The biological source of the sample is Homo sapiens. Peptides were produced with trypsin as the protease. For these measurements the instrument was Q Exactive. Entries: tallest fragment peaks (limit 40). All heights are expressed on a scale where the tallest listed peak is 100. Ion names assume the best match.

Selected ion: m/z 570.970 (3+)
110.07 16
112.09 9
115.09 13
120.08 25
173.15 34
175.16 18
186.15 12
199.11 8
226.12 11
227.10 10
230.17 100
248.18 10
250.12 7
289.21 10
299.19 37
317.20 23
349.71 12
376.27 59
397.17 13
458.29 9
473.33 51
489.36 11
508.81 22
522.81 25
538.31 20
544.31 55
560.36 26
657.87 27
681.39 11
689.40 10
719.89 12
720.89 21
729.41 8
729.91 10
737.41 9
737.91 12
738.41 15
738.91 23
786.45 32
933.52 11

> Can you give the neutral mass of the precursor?
1709.888 Da = 3 × (m/z − 1.00728).

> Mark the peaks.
[(112.09, "immonium R-NH3"), (120.08, "immonium F"), (230.17, "whole tag"), (376.27, "y1"), (397.17, "b1"), (473.33, "y2"), (538.31, "p-H3PO4+++"), (560.36, "y3"), (657.87, "y9++"), (689.40, "y4"), (786.45, "y5"), (933.52, "y6")]

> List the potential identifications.
(tmt)-S(ph)PQRFPESPK(tmt) (confidence 0.99)

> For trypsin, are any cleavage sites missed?
1 found, after R4.

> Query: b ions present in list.
b1.

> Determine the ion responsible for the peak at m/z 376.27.
The peak at m/z 376.27 is assigned to y1, which represents the last residue (K), charge 1+.

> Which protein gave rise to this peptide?
Ankyrin repeat domain-containing protein 11 (ANKRD11, Q6UB99), residues 1983 to 1992.